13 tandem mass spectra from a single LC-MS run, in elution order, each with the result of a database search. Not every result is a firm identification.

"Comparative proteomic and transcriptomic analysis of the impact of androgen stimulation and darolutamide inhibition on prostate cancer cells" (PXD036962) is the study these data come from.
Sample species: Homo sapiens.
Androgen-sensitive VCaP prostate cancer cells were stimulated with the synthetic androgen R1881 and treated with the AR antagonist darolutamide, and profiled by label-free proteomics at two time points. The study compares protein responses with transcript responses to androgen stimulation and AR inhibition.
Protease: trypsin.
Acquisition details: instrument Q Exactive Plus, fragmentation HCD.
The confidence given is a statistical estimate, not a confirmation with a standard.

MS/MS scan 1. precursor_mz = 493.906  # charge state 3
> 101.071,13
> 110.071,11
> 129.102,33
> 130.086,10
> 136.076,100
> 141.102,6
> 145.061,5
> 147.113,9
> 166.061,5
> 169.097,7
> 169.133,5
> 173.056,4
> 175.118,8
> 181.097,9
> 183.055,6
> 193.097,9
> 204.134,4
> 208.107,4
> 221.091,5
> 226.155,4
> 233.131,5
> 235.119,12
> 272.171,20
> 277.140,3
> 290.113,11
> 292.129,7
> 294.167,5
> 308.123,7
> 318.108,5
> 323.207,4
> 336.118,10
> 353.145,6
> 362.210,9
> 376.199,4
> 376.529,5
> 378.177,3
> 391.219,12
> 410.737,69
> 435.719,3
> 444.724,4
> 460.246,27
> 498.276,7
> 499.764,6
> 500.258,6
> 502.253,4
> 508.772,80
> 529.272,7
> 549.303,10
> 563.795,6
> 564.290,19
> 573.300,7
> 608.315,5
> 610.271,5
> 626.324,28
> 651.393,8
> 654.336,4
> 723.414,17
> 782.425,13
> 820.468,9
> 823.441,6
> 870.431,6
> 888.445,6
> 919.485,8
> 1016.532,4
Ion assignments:
y1: 147.113
y2: 204.134
y7: 529.272
y8: 626.324
y9: 782.425
y10: 919.485
y10++: 460.246
y11: 1016.532
y11++: 508.772
y13++: 654.336
b2: 173.056
b3: 336.118
y1-H2O: 129.102
y1-NH3: 130.086
y11-NH3++: 500.258
y12-NH3++: 564.290
b3-H2O: 318.108
a2: 145.061
a3: 308.123
internal-GY-CO: 193.097
internal-GY: 221.091
internal-PH: 235.119
internal-YQ: 292.129
internal-HR: 294.167
internal-PHR: 391.219
Q immonium: 101.071
H immonium: 110.071
Y immonium: 136.076
Top candidate: N[Deamidated]GYQPHRPPGGGGGK
Probability: 0.98

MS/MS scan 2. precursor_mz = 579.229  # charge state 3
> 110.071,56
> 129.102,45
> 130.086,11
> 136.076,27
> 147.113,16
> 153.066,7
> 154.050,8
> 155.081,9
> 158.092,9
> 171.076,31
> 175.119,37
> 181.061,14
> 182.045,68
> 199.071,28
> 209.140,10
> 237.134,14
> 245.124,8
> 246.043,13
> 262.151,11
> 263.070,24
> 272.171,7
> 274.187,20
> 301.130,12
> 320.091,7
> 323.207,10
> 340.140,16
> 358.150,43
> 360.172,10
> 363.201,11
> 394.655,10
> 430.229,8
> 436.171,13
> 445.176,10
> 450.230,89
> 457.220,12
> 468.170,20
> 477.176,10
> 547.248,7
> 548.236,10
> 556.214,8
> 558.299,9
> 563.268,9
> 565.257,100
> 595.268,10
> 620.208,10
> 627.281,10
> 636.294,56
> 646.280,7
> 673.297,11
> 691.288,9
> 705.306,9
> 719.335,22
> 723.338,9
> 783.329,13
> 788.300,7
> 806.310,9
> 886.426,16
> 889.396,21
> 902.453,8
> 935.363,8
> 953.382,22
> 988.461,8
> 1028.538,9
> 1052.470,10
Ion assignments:
y1: 175.119
y2: 262.151
y3: 363.201
y4: 450.230
y5: 565.257
y6: 636.294
b2: 263.070
b3: 320.091
b5: 620.208
b7: 806.310
y1-NH3: 158.092
y2-NH3: 245.124
y5-H2O: 547.248
y5-NH3: 548.236
b2-CH4SO: 199.071
b5-CH4SO: 556.214
b7-H2O: 788.300
b7-H2O++: 394.655
internal-HV-CO: 209.140
internal-HV: 237.134
internal-YH: 301.130
internal-GYH: 358.150
internal-GYHV: 457.220
H immonium: 110.071
Y immonium: 136.076
Top candidate: DM[Oxidation]GYHVSM[Dioxidation]MADSTSR
Probability: 0.55
Other contenders: DM[Oxidation]GYHVSMM[Dioxidation]ADSTSR (prob. 0.35)

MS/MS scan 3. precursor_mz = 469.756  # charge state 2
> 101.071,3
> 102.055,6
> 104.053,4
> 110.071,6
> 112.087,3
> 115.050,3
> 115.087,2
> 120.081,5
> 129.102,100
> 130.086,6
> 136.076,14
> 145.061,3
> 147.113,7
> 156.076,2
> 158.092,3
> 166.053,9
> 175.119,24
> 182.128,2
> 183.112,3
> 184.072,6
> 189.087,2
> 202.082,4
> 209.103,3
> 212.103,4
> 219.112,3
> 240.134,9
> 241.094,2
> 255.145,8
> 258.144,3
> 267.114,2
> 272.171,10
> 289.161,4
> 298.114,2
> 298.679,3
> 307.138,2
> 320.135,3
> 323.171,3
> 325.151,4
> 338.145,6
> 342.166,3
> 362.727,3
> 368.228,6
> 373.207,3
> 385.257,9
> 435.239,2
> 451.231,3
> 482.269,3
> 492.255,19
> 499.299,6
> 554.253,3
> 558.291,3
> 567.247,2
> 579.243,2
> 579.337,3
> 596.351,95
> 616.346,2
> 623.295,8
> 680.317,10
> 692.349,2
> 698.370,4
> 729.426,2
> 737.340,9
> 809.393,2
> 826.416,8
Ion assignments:
y1: 175.119
y3: 385.257
y4: 499.299
y5: 596.351
y5++: 298.679
y6++: 362.727
b5: 554.253
y1-NH3: 158.092
y3-NH3: 368.228
y4-NH3: 482.269
b3-H2O: 325.151
E immonium: 102.055
R-NH3 immonium: 112.087
Top candidate: [Formyl]-GEKPNPLR
Probability: 0.80
Other contenders: something unlisted (prob. 0.20)

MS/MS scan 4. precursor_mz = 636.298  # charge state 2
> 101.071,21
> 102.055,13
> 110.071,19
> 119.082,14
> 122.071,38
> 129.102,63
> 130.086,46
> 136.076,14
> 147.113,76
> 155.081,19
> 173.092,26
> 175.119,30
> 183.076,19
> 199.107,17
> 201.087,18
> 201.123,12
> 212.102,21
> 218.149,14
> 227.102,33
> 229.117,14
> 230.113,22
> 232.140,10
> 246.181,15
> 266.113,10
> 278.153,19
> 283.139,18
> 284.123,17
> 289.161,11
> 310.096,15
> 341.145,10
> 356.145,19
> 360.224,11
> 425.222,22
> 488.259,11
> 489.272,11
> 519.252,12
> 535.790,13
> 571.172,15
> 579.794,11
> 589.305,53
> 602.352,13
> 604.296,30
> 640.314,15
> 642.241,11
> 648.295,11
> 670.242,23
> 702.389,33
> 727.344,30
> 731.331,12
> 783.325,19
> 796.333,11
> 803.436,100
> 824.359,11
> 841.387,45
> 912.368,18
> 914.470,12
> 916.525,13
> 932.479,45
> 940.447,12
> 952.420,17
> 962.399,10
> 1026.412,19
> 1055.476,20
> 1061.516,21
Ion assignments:
y1: 147.113
y2: 246.181
y3: 360.224
y5: 602.352
b4: 571.172
b5: 670.242
b6: 783.325
b7: 912.368
b8: 1026.412
y1-H2O: 129.102
y1-NH3: 130.086
E immonium: 102.055
H immonium: 110.071
Top candidate: [Formyl]-HC[Carbamidomethyl]NMVLENVK
Probability: 0.85
Other contenders: something unlisted (prob. 0.15)
Likely also present: EATQNSSQFMK (2+, m/z 635.79): b2 201.087, y2 278.153, y3 425.222, y5 640.314, y6 727.344, y7 841.387

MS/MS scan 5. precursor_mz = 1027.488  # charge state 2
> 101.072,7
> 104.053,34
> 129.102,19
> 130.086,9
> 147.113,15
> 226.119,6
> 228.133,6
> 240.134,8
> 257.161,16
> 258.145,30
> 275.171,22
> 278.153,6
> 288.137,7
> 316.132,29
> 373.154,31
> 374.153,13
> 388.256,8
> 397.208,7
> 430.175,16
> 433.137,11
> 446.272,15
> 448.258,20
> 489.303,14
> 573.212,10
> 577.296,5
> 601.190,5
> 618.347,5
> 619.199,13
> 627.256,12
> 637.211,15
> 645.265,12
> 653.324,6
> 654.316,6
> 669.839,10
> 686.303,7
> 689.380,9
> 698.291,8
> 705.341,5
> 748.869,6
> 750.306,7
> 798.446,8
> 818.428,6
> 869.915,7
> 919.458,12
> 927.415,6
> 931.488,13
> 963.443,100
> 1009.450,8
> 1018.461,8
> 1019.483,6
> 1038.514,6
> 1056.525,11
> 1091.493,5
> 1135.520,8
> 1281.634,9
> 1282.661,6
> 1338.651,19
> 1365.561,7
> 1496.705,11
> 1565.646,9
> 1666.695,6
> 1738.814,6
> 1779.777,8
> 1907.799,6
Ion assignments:
y1: 147.113
y2: 275.171
y3: 388.256
y4: 489.303
y5: 618.347
y6: 689.380
y7: 818.428
y8: 919.458
y9: 1056.525
y11: 1281.634
y12: 1338.651
y12++: 669.839
y13++: 705.341
y14: 1496.705
y14++: 748.869
y17: 1738.814
y17++: 869.915
b3: 316.132
b4: 373.154
b5: 430.175
b7: 645.265
b14: 1365.561
b16: 1565.646
b17: 1666.695
b18: 1779.777
y1-H2O: 129.102
y1-NH3: 130.086
y2-H2O: 257.161
y2-NH3: 258.145
y9-H2O: 1038.514
b7-H2O: 627.256
b8-H2O: 698.291
a3: 288.137
parent-H2O++: 1018.461
internal-PQ: 226.119
Q immonium: 101.072
M immonium: 104.053
Top candidate: [Formyl]-GVMGGQSAGPQHTEAETIQK
Probability: 0.90

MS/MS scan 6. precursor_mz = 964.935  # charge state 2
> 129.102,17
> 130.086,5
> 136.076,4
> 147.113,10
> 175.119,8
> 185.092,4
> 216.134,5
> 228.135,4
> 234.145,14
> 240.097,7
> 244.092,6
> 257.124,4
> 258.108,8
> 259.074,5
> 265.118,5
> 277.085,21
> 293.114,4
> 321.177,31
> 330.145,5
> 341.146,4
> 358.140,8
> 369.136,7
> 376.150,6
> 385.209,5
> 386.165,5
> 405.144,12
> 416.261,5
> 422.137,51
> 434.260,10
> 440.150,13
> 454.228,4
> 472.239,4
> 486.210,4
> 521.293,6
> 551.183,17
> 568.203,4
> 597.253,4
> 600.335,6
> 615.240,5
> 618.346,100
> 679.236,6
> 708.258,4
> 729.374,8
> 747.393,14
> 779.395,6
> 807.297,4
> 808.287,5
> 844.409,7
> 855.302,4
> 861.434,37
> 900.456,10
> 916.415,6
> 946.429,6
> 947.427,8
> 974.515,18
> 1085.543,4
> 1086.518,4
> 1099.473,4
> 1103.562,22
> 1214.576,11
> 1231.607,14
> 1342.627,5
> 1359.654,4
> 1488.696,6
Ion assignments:
y1: 147.113
y2: 234.145
y3: 321.177
y4: 434.260
y5: 521.293
y6: 618.346
y7: 747.393
y8: 861.434
y9: 974.515
y10: 1103.562
y11: 1231.607
y12: 1359.654
y13: 1488.696
b2: 293.114
b3: 440.150
y1-H2O: 129.102
y1-NH3: 130.086
y2-H2O: 216.134
y6-H2O: 600.335
y7-H2O: 729.374
y8-NH3: 844.409
y10-H2O: 1085.543
y10-NH3: 1086.518
y11-NH3: 1214.576
y12-NH3: 1342.627
b3-CH4SO: 376.150
b3-H2O: 422.137
b4-H2O: 551.183
b5-H2O: 679.236
b6-H2O: 807.297
b6-NH3: 808.287
a2: 265.118
internal-PS: 185.092
internal-IN: 228.135
internal-EQ-H2O: 240.097
internal-NE: 244.092
internal-QQ: 257.124
internal-EQ: 258.108
internal-M[Oxidation]E-H2O: 259.074
internal-M[Oxidation]E: 277.085
internal-NEP: 341.146
internal-PSLS: 385.209
internal-EQQ: 386.165
internal-M[Oxidation]EQ: 405.144
internal-INEP: 454.228
internal-PSLSS: 472.239
internal-YM[Oxidation]EQ: 568.203
Y immonium: 136.076
Top candidate: EYM[Oxidation]EQQEINEPSLSSK picked at isotope +1
Probability: 0.99

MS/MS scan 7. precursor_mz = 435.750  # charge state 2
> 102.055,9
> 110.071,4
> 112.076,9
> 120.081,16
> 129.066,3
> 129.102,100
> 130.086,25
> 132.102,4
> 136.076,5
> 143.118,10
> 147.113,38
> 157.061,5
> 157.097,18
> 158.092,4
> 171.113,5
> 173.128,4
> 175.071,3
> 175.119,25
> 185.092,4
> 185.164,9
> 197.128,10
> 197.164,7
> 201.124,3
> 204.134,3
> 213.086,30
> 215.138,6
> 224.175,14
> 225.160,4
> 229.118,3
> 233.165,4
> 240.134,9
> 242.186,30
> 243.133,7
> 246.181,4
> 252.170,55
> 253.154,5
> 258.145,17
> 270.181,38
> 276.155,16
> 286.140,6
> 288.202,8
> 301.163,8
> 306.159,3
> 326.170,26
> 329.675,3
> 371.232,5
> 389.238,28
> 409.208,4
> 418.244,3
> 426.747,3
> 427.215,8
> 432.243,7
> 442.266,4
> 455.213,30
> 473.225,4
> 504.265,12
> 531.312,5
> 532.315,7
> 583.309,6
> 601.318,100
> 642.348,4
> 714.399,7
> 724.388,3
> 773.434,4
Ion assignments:
y1: 147.113
y2: 276.155
y3: 389.238
y4: 504.265
y5: 601.318
y5++: 301.163
y6: 714.399
b1: 157.097
b2: 270.181
b6: 724.388
y1-NH3: 130.086
y2-H2O: 258.145
y3-H2O: 371.232
y5-H2O: 583.309
b2-H2O: 252.170
b2-NH3: 253.154
a1: 129.102
a2: 242.186
parent-H2O++: 426.747
internal-PD-CO: 185.092
internal-DL-CO: 201.124
internal-PD: 213.086
internal-LE-CO: 215.138
internal-DL: 229.118
internal-LE: 243.133
internal-LPD: 326.170
internal-PDLE: 455.213
E immonium: 102.055
Top candidate: [Formyl]-KLPDLEK
Probability: 0.80
Other contenders: K[Formyl]LPDLEK (prob. 0.05)

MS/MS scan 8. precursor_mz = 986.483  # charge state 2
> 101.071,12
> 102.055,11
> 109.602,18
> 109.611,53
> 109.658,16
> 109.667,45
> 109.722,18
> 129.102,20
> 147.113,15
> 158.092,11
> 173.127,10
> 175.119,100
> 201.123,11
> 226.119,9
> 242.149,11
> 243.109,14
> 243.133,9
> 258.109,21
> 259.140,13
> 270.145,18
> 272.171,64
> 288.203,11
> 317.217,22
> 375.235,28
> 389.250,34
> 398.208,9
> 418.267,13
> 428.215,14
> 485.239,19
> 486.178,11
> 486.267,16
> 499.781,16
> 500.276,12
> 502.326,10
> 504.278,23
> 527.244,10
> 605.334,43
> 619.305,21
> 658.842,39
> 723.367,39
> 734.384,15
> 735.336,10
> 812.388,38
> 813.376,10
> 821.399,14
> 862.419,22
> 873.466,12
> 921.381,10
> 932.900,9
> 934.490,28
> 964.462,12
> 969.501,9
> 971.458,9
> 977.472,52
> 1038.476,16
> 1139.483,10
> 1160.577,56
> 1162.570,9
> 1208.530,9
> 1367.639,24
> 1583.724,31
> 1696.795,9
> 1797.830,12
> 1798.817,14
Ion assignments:
y1: 175.119
y3: 389.250
y5: 605.334
y7: 821.399
y8: 934.490
y10: 1160.577
y11++: 658.842
y12++: 723.367
b2: 270.145
b3: 398.208
b4: 527.244
b6: 812.388
b8: 1038.476
b11: 1367.639
b13: 1583.724
b14: 1696.795
b15: 1797.830
y1-NH3: 158.092
y2-NH3: 259.140
y4-H2O: 500.276
a2: 242.149
parent-H2O++: 977.472
internal-LS-CO: 173.127
internal-LS: 201.123
internal-EL: 243.133
internal-QE: 258.109
Q immonium: 101.071
E immonium: 102.055
Top candidate: [Formyl]-QLQEERPELSESELTR
Probability: 0.85
Other contenders: something unlisted (prob. 0.15)

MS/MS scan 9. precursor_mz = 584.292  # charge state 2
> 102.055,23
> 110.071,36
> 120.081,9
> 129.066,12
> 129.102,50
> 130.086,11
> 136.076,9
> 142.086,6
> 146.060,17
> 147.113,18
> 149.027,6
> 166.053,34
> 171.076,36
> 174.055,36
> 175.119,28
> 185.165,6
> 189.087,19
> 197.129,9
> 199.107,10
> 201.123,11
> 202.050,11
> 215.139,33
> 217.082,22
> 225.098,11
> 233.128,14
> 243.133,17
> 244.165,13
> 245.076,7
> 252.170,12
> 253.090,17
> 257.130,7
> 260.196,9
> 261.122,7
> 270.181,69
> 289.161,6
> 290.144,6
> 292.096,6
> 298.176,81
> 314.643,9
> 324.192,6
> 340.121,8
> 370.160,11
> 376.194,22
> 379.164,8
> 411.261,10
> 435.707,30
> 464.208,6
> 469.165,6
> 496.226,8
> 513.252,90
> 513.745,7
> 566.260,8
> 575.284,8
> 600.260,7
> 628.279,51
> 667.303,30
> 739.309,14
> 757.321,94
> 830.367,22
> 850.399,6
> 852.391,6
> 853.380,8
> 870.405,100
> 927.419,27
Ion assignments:
y1: 175.119
y2: 289.161
y3: 376.194
y4: 513.252
y5: 628.279
y5++: 314.643
y6: 757.321
y6++: 379.164
y7: 870.405
y7++: 435.707
b1: 142.086
b2: 199.107
b3: 298.176
b4: 411.261
y4-NH3: 496.226
y6-H2O: 739.309
y6-H2O++: 370.160
y7-H2O: 852.391
y7-NH3: 853.380
a3: 270.181
parent-H2O++: 575.284
internal-IE-CO: 215.139
internal-ED-CO: 217.082
internal-HS: 225.098
internal-IE: 243.133
internal-ED: 245.076
internal-DH: 253.090
internal-EDHS: 469.165
E immonium: 102.055
H immonium: 110.071
Top candidate: [Formyl]-LGVIEDHSNR
Probability: 0.90

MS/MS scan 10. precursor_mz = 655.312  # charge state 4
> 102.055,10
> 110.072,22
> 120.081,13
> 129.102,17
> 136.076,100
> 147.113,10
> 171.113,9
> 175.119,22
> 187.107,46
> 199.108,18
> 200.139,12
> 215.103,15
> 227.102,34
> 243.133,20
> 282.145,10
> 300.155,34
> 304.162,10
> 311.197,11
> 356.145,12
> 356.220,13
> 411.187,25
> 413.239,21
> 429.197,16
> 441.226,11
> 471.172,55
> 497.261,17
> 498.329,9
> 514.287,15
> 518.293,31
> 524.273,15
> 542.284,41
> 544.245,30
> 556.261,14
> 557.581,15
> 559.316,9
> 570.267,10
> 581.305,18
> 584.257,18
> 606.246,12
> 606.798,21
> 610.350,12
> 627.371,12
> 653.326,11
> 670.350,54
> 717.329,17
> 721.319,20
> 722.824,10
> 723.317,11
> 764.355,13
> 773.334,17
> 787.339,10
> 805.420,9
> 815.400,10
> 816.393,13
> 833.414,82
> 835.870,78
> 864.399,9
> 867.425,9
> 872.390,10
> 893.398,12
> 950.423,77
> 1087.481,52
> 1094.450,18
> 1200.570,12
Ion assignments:
y1: 175.119
y2: 304.162
y4: 518.293
y6: 764.355
y7: 893.398
y8: 950.423
y9: 1087.481
y9++: 544.245
y10: 1200.570
y12++: 722.824
y13++: 787.339
y14++: 835.870
y14+++: 557.581
b6: 670.350
b7: 833.414
b6-NH3: 653.326
b7-H2O: 815.400
b7-NH3: 816.393
a7: 805.420
internal-PE-CO: 199.108
internal-PE: 227.102
internal-IE: 243.133
internal-PEE: 356.145
internal-PEED: 471.172
internal-PEEDI: 584.257
internal-PEEDIH: 721.319
E immonium: 102.055
H immonium: 110.072
Y immonium: 136.076
Top candidate: KVQADQYIPEEDIHGEMDTIER picked at isotope +2
Probability: 0.99

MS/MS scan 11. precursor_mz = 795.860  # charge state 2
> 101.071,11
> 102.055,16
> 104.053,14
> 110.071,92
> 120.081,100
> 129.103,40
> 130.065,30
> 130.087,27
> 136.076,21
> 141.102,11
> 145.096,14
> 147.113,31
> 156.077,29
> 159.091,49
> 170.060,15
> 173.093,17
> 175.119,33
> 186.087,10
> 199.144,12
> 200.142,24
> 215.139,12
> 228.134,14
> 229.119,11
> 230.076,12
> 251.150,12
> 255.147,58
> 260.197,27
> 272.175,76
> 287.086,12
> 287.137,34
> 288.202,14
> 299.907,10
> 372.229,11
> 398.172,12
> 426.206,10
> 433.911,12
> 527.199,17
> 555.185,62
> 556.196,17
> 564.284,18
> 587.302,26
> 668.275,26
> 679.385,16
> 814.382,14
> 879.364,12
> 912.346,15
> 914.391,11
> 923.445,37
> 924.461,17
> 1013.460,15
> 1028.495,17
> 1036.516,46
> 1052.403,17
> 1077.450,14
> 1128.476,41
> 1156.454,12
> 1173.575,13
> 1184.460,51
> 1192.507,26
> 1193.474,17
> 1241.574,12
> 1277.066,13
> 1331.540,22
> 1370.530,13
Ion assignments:
y1: 147.113
y2: 260.197
y6: 679.385
y8: 923.445
y9: 1036.516
y10: 1173.575
y10++: 587.302
b2: 287.086
b4: 555.185
b5: 668.275
b7: 912.346
b10: 1184.460
b11: 1331.540
y1-H2O: 129.103
y1-NH3: 130.087
b9-H2O: 1052.403
a10: 1156.454
internal-AN: 186.087
internal-HL: 251.150
E immonium: 102.055
M immonium: 104.053
H immonium: 110.071
F immonium: 120.081
Top candidate: [Formyl]-EEMHLEDSANFIK
Probability: 0.85
Other contenders: something unlisted (prob. 0.15)

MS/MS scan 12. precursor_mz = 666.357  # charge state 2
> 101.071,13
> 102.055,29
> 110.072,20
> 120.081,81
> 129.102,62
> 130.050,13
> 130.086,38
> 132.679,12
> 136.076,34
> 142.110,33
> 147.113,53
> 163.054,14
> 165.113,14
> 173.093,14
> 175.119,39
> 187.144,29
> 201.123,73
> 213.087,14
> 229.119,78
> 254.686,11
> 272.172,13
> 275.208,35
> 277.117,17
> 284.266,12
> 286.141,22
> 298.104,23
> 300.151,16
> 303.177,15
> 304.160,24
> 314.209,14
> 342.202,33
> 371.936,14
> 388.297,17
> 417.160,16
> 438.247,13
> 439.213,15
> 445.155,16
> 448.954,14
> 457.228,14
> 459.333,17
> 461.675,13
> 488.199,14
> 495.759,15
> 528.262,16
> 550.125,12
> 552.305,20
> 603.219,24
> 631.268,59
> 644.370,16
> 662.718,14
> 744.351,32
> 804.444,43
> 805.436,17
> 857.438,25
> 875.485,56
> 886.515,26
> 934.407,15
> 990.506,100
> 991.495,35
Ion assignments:
y1: 147.113
y2: 275.208
y3: 388.297
y4: 459.333
y7: 804.444
y8: 875.485
y8++: 438.247
y9: 990.506
y9++: 495.759
y10++: 552.305
b2: 229.119
b3: 342.202
b4: 457.228
b5: 528.262
b7: 744.351
y1-H2O: 129.102
y1-NH3: 130.086
b4-H2O: 439.213
a2: 201.123
a3: 314.209
internal-ASEE: 417.160
E immonium: 102.055
Top candidate: [Formyl]-SLLDASEEAIKK
Probability: 0.75
Other contenders: S[Formyl]LLDASEEAIKK (prob. 0.05); something unlisted (prob. 0.20)

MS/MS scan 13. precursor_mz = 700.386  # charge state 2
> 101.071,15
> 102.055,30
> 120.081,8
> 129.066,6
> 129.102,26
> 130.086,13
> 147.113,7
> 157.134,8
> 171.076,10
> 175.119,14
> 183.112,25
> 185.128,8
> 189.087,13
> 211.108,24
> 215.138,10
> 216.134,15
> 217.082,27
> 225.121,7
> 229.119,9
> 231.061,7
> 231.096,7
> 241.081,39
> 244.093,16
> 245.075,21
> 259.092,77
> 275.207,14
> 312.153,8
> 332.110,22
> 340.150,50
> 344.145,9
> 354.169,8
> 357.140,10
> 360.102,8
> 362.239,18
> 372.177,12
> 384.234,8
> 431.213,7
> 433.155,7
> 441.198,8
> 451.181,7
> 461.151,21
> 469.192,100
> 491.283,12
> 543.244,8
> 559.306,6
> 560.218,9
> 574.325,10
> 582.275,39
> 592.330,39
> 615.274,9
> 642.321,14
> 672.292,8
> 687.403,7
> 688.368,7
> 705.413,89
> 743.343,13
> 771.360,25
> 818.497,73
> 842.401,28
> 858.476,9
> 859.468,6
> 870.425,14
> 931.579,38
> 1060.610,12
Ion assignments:
y1: 147.113
y2: 275.207
y3: 362.239
y4: 491.283
y5: 592.330
y6: 705.413
y7: 818.497
y8: 931.579
b2: 229.119
b3: 340.150
b4: 469.192
b5: 582.275
y1-H2O: 129.102
y1-NH3: 130.086
y6-H2O: 687.403
b2-H2O: 211.108
b4-H2O: 451.181
a1: 102.055
a3: 312.153
a4: 441.198
internal-ES-CO: 189.087
internal-LT: 215.138
internal-SK: 216.134
internal-ES: 217.082
internal-TE: 231.096
internal-E[Dehydrated]E: 241.081
internal-LTES: 431.213
Top candidate: EVE[Dehydrated]ELILTESKK
Probability: 0.75
Other contenders: EVEE[Dehydrated]LILTESKK (prob. 0.10); E[Dehydrated]VEELILTESKK (prob. 0.05)